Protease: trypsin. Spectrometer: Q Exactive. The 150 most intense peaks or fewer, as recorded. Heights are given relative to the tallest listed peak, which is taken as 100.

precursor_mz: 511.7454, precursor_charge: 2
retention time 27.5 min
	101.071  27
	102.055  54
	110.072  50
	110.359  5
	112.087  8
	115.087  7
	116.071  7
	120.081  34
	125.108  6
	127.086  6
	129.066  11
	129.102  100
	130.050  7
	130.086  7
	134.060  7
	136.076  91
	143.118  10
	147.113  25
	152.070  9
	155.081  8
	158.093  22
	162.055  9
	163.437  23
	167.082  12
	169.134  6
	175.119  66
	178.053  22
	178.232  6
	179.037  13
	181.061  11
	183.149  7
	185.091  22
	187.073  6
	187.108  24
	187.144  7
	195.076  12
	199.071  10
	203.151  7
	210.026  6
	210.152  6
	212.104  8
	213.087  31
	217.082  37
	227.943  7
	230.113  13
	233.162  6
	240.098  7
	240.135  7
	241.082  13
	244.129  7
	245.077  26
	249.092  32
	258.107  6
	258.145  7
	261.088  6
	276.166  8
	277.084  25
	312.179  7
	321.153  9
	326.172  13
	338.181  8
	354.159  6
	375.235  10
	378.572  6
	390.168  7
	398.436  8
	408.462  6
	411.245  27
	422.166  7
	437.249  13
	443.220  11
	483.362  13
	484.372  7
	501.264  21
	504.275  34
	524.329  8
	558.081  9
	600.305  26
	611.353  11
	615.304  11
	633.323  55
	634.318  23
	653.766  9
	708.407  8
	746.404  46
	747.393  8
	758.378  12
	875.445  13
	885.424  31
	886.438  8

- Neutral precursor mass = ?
  Neutral mass = 2 × (m/z − 1.00728) = 1021.476 Da.

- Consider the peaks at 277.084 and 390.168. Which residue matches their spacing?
  With a residue mass of 113.084, leucine or isoleucine (L/I) matches the gap of 113.084.

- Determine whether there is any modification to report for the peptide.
  Yes (oxidation on M1).

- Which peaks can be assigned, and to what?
  y1 +R 175.119
y2 +T 276.166
y3 +V 375.235
y4 +E 504.275
y5 +E 633.323
y6 +L 746.404
y7 +E 875.445
b2 +M[+15.9949]E 277.084
b3 +L 390.168
y1-NH3 158.093
y4-NH3 2+ 244.129
y5-H2O 615.304
b2-CH4SO 213.087
b3-CH4SO 326.172
a2 249.092
immonium E 102.055
immonium R-NH3 112.087

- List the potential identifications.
  M[+15.9949]ELEEVTR
Probability correct: 99%
Alternative assignments: none close

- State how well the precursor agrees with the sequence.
  Calculation gives m/z 511.7448, hence an error of +1.2 ppm.

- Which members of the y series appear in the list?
  y1, y2, y3, y4, y5, y6 and y7.

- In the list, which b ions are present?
  b2 and b3.